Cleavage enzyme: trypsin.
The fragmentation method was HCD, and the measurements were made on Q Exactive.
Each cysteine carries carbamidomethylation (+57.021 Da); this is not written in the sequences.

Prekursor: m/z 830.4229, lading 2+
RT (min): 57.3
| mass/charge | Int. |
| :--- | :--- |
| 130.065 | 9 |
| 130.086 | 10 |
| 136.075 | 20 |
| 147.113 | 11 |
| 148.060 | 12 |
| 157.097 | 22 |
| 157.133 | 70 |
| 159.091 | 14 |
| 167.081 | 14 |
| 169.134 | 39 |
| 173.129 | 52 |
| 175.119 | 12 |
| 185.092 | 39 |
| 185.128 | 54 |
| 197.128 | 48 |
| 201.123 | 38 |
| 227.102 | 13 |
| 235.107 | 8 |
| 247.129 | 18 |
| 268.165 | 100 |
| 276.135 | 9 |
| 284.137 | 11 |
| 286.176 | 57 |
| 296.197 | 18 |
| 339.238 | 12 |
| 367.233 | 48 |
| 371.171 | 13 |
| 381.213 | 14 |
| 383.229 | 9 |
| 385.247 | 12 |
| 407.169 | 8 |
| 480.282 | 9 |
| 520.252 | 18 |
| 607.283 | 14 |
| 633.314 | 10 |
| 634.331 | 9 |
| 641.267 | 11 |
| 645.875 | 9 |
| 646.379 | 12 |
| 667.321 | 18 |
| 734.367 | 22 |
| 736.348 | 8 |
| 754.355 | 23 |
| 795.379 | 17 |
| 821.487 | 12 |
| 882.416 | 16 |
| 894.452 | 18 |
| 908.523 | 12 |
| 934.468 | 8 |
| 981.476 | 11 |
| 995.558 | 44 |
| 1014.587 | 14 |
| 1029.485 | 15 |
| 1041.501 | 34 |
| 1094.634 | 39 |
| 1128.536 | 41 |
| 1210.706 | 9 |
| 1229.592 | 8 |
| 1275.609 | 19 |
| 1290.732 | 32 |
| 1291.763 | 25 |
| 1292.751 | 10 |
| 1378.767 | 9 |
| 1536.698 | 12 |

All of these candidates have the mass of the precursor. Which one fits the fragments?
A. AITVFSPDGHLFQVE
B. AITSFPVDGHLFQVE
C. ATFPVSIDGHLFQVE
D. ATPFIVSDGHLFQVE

The answer is A.

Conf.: high
Fragment assignments: 148.060 is y1, 247.129 is y2, 1041.501 is y9, 1128.536 is y10, 1275.609 is y11, 185.128 is b2, 286.176 is b3, 385.247 is b4, 268.165 is b3-H2O, 367.233 is b4-H2O, 634.331 is b12-H2O^2+, 157.133 is a2, 407.169 is int PDGH, 520.252 is int PDGHL, 667.321 is int PDGHLF